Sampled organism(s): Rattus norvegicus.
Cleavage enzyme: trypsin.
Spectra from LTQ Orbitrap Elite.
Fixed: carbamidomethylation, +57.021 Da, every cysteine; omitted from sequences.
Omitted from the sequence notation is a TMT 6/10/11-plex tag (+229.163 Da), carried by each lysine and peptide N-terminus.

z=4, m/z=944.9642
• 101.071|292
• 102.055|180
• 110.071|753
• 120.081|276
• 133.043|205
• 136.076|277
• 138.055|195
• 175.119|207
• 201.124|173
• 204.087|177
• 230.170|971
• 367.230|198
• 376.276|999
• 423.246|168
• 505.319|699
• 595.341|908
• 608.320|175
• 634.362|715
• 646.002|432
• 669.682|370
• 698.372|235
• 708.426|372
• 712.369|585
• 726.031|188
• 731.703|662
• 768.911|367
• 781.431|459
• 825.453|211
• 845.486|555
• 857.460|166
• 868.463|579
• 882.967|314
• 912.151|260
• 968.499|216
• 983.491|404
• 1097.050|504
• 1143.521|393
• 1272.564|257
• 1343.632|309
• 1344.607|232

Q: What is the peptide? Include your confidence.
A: HIDIHPENTHILDGNAADLQAECDSFEEK (secure, 99%)

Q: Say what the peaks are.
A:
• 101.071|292 [immonium Q]
• 102.055|180 [immonium E]
• 110.071|753 [immonium H]
• 120.081|276 [immonium F]
• 133.043|205 [immonium C(cam)]
• 136.076|277 [n/a]
• 138.055|195 [n/a]
• 175.119|207 [n/a]
• 201.124|173 [n/a]
• 204.087|177 [n/a]
• 230.170|971 [tag ion]
• 367.230|198 [b1]
• 376.276|999 [y1]
• 423.246|168 [b5(2+)]
• 505.319|699 [y2]
• 595.341|908 [b3]
• 608.320|175 [n/a]
• 634.362|715 [y3]
• 646.002|432 [b15(3+)]
• 669.682|370 [b16(3+)]
• 698.372|235 [n/a]
• 708.426|372 [b4]
• 712.369|585 [b10(2+)]
• 726.031|188 [n/a]
• 731.703|662 [b18(3+)]
• 768.911|367 [b11(2+)]
• 781.431|459 [y4]
• 825.453|211 [b12(2+)]
• 845.486|555 [b5]
• 857.460|166 [n/a]
• 868.463|579 [y5]
• 882.967|314 [b13(2+)]
• 912.151|260 [n/a]
• 968.499|216 [b15(2+)]
• 983.491|404 [y6]
• 1097.050|504 [b18(2+)]
• 1143.521|393 [y7]
• 1272.564|257 [y8]
• 1343.632|309 [n/a]
• 1344.607|232 [n/a]

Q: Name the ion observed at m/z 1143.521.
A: m/z 1143.521 is assigned as y7, that is, the last 7 residues (CDSFEEK), charge 1+.